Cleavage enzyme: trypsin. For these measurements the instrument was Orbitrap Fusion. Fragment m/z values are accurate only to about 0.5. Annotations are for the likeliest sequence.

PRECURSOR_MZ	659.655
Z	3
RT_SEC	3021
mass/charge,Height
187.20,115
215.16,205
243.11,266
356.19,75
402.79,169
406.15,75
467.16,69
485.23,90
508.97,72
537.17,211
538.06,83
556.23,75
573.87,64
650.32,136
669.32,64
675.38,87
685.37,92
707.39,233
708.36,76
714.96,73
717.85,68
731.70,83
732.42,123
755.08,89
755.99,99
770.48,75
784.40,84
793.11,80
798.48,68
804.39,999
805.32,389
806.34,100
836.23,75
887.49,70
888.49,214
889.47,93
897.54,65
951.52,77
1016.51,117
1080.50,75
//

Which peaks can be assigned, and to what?
215.16 (a2); 243.11 (b2); 356.19 (b3); 402.79 (y7^2); 406.15 (y3); 485.23 (b4); 537.17 (y4); 538.06 (y4 M+1); 650.32 (y5); 669.32 (b6); 707.39 (y6); 708.36 (y6 M+1); 770.48 (a7); 798.48 (b7); 804.39 (y7); 805.32 (y7 M+1); 897.54 (b8); 951.52 (y8); 1080.50 (y9)

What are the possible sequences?
LELELAEVEM[Oxidation]PGLMAC[Carbamidomethyl]R
Estimated confidence: 0.99

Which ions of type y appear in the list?
y3, y4, y5, y6, y7, y8 and y9.

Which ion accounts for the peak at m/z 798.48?
m/z 798.48 is assigned as b7, that is, the first 7 residues (LELELAE), charge 1+.

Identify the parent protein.
Adenosylhomocysteinase 1 (SAHH1, O23255), residues 27 to 43; the same sequence is also encoded elsewhere (other genes: 2).